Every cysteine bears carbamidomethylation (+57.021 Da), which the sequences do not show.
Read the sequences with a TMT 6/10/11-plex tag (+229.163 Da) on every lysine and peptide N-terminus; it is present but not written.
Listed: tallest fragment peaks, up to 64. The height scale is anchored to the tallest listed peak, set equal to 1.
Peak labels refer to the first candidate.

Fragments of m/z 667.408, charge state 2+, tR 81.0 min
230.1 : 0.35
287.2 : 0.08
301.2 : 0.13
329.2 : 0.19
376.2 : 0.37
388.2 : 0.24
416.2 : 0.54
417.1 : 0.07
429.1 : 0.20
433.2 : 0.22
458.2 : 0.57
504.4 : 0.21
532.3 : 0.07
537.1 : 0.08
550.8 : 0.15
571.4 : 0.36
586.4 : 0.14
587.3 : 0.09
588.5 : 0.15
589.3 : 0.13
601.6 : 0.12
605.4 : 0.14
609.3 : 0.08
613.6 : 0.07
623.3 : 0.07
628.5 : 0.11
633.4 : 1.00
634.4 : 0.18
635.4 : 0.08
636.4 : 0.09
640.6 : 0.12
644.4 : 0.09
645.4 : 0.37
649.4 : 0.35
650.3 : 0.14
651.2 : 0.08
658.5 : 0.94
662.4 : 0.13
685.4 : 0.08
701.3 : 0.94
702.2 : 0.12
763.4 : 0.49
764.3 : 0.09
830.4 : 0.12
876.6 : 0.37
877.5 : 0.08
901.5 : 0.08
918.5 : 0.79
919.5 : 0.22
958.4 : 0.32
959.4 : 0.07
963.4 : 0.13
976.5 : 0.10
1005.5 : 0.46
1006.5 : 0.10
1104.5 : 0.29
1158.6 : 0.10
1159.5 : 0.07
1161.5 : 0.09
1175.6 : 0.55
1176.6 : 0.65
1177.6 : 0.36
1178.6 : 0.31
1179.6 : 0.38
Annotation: 376.2 = y1 +K | 433.2 = y2 +G | 504.4 = y3 +A | 605.4 = y4 +T | 662.4 = y5 +G | 763.4 = y6 +T | 876.6 = y7 +I | 1005.5 = y8 +E | 329.2 = b1 +V | 458.2 = b2 +E | 571.4 = b3 +I | 830.4 = b6 +TGT | 901.5 = b7 +A | 958.4 = b8 +G | 416.2 = y2-NH3 | 301.2 = a1 | 644.4 = y5-H2O or a4 | 658.5 = precursor-H2O(2+) | 417.1 = y2-NH3 M+1 | 764.3 = y6 M+1 | 877.5 = y7 M+1 | 959.4 = b8 M+1 | 1006.5 = y8 M+1
Sequence: VEITGTAGK
Estimated probability: 99%
Monoisotopic mass: 1332.8019 Da
Matched intensity: 39%
Protein: Deoxynucleoside triphosphate triphosphohydrolase SAMHD1 (Samhd1, Q60710)
Protein positions: 440-448
Species: Mus musculus
Precursor neutral mass: 1332.801 Da
Termini: one end was not made by the enzyme
Stretches of unproven order: none

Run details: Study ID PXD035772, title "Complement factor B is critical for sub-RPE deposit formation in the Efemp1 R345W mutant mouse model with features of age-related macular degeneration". The sample was obtained from Mus musculus. The proteins had been digested by trypsin. Acquired on Orbitrap Fusion Lumos with CID. MS2 resolution: low (0.5 m/z tolerance).